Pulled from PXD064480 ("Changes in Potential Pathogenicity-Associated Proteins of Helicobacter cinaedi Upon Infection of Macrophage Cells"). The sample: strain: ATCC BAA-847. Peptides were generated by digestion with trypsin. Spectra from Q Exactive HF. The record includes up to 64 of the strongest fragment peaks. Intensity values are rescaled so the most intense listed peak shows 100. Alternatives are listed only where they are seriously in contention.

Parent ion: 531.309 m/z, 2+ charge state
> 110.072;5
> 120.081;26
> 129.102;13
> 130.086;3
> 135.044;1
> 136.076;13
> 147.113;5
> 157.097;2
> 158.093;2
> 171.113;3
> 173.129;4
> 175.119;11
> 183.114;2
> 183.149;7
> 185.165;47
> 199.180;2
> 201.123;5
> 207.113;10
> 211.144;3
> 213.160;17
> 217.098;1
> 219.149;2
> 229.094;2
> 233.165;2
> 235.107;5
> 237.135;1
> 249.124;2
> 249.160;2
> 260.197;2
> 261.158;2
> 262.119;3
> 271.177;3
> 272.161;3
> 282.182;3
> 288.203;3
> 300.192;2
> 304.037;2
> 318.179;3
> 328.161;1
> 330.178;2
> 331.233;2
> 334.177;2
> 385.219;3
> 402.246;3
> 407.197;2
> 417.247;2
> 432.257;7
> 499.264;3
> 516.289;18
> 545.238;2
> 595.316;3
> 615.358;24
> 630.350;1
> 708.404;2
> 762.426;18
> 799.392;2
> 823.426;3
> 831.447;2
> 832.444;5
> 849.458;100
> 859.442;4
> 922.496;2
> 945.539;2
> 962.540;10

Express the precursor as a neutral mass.
1060.603 Da, which is the difference m/z − 1.00728 multiplied by 2.

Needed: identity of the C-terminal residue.
That is arginine (R).

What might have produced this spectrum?
VLSFVNNIR (almost certain)

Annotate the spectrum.
120.081 = imm. F, 158.093 = y1-NH3, 173.129 = internal-LS-CO, 175.119 = y1, 183.114 = internal-LS-H2O, 185.165 = a2, 201.123 = internal-LS, 207.113 = internal-SF-CO, 213.160 = b2, 217.098 = internal-SF-H2O, 229.094 = internal-NN, 235.107 = internal-SF, 271.177 = y2-NH3, 282.182 = b3-H2O, 288.203 = y2, 300.192 = b3, 328.161 = internal-VNN, 334.177 = internal-SFV, 385.219 = y3-NH3, 402.246 = y3, 499.264 = y4-NH3, 516.289 = y4, 615.358 = y5, 762.426 = y6, 831.447 = y7-H2O, 849.458 = y7, 962.540 = y8

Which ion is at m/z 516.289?
m/z 516.289 is y4: the last 4 residues (NNIR), charge 1+.